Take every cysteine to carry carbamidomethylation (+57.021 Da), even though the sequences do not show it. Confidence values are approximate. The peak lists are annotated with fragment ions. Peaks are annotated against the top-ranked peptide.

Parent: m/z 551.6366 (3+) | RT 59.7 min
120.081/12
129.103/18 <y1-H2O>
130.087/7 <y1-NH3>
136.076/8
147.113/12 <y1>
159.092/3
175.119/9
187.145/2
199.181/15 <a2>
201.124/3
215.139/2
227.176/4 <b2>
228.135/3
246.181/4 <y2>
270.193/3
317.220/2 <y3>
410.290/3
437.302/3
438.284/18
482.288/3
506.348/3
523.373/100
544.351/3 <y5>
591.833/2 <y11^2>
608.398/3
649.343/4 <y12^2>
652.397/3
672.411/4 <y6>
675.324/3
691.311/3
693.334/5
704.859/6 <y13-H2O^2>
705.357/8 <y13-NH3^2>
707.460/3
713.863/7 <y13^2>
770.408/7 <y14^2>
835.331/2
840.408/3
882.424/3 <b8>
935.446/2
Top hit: LLEDKN(-17.03)GEVQNLAVK
Estimated confidence: 70%
Neutral mass: 1651.888 Da

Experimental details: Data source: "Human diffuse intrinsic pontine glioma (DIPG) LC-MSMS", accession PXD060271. Species of origin: Homo sapiens. Digestion: trypsin. Measured on Q Exactive HF (HCD).